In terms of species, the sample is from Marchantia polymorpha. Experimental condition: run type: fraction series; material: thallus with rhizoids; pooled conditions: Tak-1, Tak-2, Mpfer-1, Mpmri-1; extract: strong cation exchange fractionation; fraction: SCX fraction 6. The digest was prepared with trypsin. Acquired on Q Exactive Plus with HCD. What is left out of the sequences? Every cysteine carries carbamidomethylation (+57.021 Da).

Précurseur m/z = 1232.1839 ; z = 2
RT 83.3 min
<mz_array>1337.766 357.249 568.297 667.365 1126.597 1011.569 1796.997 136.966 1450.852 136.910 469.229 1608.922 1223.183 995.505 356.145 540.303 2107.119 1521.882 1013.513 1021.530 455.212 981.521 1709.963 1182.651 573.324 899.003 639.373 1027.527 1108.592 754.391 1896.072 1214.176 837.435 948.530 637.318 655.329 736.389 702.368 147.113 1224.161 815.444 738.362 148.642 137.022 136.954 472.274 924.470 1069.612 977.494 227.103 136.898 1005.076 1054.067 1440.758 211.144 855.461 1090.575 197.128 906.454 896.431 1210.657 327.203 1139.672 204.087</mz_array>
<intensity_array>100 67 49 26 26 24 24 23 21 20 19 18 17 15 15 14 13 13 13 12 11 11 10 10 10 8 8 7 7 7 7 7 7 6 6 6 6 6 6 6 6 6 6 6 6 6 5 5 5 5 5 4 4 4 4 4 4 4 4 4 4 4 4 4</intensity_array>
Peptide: VPEELVSTSALPTKPVLETDPLK (prob. 0.99)
Mods: none; Mass error: +0.5 ppm; Explained intensity: 81%; Stretches of unproven order: P12-T13, P15-V16, P21-L22
Fragment annotation: 147.113 y(1); 197.128 b(2); 211.144 int(LP); 227.103 int(PE); 327.203 int(PTK); 356.145 int(PEE); 357.249 y(3); 455.212 b(4); 469.229 int(PEEL); 472.274 y(4); 540.303 a(5); 568.297 b(5); 573.324 y(5); 639.373 a(6); 655.329 int(PEELVS); 667.365 b(6); 702.368 y(6); 736.389 b(7)-H2O; 754.391 b(7); 815.444 y(7); 837.435 b(8)-H2O; 899.003 y(17)²⁺; 924.470 b(9)-H2O; 948.530 y(18)²⁺; 995.505 b(10)-H2O; 1005.076 y(19)²⁺; 1011.569 y(9); 1013.513 b(10); 1054.067 b(20)²⁺; 1069.612 y(20)²⁺; 1108.592 b(11)-H2O; 1126.597 b(11); 1139.672 y(10); 1182.651 y(22)²⁺; 1223.183 prec-H2O²⁺; 1337.766 y(12); 1450.852 y(13); 1521.882 y(14); 1608.922 y(15); 1709.963 y(16); 1796.997 y(17); 1896.072 y(18); 2107.119 b(20)